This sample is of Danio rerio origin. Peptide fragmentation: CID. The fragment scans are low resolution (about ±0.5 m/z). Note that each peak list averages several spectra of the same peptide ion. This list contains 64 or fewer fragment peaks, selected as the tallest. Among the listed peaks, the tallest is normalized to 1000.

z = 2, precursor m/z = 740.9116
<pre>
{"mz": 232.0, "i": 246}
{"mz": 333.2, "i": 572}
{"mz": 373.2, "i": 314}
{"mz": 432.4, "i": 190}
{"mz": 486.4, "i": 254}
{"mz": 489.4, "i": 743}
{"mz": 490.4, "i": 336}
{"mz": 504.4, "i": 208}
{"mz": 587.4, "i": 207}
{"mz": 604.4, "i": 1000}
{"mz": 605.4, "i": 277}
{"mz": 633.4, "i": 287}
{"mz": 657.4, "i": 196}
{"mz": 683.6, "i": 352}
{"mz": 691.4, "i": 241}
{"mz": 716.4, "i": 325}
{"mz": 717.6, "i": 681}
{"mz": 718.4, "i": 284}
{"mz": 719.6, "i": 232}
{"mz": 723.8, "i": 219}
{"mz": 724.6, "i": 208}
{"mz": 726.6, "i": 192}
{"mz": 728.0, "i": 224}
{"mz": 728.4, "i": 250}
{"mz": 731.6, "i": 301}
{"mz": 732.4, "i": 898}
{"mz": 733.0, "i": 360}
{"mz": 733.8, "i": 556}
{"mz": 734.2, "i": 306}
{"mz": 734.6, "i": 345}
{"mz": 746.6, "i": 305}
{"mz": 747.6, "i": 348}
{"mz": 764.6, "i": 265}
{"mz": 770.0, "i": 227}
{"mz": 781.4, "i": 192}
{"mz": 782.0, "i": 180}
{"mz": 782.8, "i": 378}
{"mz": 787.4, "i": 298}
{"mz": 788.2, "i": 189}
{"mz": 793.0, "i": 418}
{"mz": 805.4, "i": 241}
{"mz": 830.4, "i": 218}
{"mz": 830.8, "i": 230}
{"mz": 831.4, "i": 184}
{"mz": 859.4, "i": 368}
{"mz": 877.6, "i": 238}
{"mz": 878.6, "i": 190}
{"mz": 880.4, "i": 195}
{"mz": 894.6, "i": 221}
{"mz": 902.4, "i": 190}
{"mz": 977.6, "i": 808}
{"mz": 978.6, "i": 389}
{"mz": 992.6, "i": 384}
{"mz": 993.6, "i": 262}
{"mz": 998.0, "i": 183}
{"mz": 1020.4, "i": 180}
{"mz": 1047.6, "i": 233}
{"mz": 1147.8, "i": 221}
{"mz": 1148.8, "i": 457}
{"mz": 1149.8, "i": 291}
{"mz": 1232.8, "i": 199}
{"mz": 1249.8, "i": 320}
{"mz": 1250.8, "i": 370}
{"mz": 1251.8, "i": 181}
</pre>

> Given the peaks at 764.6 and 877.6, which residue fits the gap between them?
Delta = 113.0; match: leucine or isoleucine (L/I) (residue mass 113.1).

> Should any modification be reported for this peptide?
No, there is none to report.

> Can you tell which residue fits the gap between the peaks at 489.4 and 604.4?
Between the peaks lies a gap of 115.0, matching aspartate (D), for which the residue mass is 115.0.

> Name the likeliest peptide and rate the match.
{"SFVGIFLIDGVTGR": "confident, 99%"}

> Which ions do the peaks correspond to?
333.2 = y3; 373.2 = b4-18; 432.4 = y4; 486.4 = b5-18; 489.4 = y5; 504.4 = b5; 587.4 = y6-17; 604.4 = y6; 605.4 = y6 isotope; 633.4 = b6-18; 717.6 = y7; 718.4 = y7 isotope; 764.6 = b7; 877.6 = b8; 977.6 = y9; 978.6 = y9 isotope; 992.6 = b9; 993.6 = b9 isotope; 1147.8 = y11; 1148.8 = b11; 1149.8 = b11 isotope; 1249.8 = b12

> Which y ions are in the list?
y3, y4, y5, y6, y7, y9 and y11.